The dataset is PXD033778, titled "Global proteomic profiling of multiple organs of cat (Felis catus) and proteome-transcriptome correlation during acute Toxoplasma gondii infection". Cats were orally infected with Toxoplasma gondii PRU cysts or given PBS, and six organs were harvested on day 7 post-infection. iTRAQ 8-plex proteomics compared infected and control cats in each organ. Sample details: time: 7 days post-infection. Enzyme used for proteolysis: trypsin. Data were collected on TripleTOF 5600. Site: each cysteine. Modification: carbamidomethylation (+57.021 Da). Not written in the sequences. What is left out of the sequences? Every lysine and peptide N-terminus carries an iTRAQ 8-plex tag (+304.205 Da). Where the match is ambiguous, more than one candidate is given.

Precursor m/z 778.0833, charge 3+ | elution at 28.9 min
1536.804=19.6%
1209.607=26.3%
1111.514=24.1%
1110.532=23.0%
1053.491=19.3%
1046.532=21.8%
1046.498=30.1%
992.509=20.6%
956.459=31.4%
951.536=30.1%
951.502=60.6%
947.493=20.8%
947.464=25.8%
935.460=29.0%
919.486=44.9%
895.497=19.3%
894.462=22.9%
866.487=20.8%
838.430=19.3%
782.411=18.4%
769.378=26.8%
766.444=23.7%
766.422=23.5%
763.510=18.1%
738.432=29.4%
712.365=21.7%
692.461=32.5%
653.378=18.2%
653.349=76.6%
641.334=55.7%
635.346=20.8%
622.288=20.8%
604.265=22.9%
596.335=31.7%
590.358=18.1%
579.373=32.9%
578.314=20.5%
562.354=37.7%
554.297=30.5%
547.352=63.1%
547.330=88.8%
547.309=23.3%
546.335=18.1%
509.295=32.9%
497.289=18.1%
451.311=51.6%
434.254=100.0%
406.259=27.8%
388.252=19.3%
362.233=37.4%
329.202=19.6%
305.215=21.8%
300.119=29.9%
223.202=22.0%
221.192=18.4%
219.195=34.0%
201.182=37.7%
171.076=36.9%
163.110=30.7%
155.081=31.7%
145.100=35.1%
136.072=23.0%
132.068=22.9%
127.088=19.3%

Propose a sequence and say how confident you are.
ELPCNQYTGTTALQK (secure, 99%)

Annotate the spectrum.
ion	m/z
b1	434.254
b2	547.330
y1	451.311
y2-NH3	562.354
y2	579.373
y3	692.461
a1	406.259
b7	1209.607
b6	1046.532
y9-NH3++	635.346
y4	763.510